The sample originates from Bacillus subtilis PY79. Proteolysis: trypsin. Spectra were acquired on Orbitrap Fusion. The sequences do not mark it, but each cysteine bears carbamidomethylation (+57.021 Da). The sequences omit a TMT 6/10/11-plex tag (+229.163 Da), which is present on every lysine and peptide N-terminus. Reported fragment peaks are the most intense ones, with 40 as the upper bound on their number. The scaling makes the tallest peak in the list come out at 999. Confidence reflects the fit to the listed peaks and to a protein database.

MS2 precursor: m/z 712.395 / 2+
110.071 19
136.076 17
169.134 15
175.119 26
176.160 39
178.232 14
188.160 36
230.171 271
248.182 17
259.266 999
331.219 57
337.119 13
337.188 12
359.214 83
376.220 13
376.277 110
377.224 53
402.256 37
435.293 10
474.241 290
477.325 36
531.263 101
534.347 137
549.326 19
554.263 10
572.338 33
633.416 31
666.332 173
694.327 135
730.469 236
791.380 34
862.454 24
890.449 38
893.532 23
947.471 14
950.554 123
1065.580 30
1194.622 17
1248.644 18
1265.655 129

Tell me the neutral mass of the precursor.
1422.775 Da, which is the difference m/z − 1.00728 multiplied by 2.

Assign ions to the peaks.
imm. Y 136.076; whole tag 230.171; a1 331.219; b1 359.214; y1 376.277; b2 474.241; y2 477.325; b3 531.263; y3 534.347; y4 633.416; a4 666.332; b4 694.327; y5 730.469; b5 791.380; a6 862.454; b6 890.449; y6 893.532; b7 947.471; y7 950.554; y8 1065.580

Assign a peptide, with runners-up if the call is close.
EDGYPVGTK 0.99

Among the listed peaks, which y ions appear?
y1, y2, y3, y4, y5, y6, y7 and y8.

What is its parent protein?
Stage V sporulation protein AD (spoVAD, P40869), residues 249 to 257.

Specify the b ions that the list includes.
b1, b2, b3, b4, b5, b6 and b7.